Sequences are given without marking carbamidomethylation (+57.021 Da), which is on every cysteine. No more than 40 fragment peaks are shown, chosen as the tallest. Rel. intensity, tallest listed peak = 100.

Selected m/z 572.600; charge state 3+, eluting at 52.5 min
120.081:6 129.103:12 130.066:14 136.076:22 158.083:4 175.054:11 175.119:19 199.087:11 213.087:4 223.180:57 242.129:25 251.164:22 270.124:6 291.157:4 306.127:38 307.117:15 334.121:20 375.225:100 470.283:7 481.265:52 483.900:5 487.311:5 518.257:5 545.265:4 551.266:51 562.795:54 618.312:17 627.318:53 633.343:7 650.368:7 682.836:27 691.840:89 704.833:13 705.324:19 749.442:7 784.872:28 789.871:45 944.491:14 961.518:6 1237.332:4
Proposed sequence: M[+15.9949]WEEYPDVYGVRR
Chance of being right: 0.99
Molecular formula: C77H110N20O23S | Theoretical neutral mass: 1714.7773 Da | Matched intensity: 70% | Backbone bonds with an ion: 9 of 12 | Source protein: Chromodomain-helicase-DNA-binding protein 2 (CHD2, O14647) | Observed mass: 1714.778 Da | Order taken from the database: P6-D7, G10-R12
Peak labels: imm. Y at 136.08 | y1 at 175.12 | int(PD) at 213.09 | b2-CH4SO at 270.12 | a2 at 306.13 | b2 at 334.12 | y6(2+) at 375.23 | y4-NH3 at 470.28 | y8(2+) at 481.27 | y4 at 487.31 | precursor-CH4SO(3+) at 551.27 | y9(2+) at 562.80 | y10-H2O(2+) at 618.31 | y10(2+) at 627.32 | y5-NH3 at 633.34 | y5 at 650.37 | y11-H2O(2+) at 682.84 | y11(2+) at 691.84 | y6 at 749.44 | y12(2+) at 784.87 | y8-NH3 at 944.49 | y8 at 961.52

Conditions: In terms of species, the sample is from Homo sapiens. Peptides were produced with trypsin as the protease. Fragmentation was carried out by HCD.